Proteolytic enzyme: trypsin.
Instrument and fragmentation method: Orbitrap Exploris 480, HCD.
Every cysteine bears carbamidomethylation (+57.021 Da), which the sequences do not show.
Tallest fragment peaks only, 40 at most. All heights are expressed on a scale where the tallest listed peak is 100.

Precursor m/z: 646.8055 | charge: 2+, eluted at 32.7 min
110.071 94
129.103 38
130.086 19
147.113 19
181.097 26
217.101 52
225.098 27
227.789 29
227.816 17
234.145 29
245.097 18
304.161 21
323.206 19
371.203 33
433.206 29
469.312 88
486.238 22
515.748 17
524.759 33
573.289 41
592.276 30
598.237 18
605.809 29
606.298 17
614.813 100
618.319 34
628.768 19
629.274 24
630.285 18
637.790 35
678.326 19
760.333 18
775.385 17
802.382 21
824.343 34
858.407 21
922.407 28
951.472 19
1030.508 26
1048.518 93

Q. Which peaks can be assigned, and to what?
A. y1 +K 147.11, y2 +S 234.15, y3 +H 371.20, y4 +D 486.24, y8 951.47, y9 +P 1048.52, y9++ 524.76, y10++ +P 573.29, b2 +M[Oxidation]P 245.10, b8 922.41, y1-H2O 129.10, y1-NH3 130.09, y9-H2O 1030.51, y9-H2O++ 515.75, b2-CH4SO 181.10, b8-CH4SO 858.41, a2 217.10, p-H2O++ 637.79, int. SH 225.10, immonium H 110.07

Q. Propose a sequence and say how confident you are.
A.
1. M[Oxidation]PPSHQLDHSK	very strong, 99%

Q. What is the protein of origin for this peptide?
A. Rho GTPase-activating protein 1 (Arhgap1, Q5FWK3), residues 93 to 103.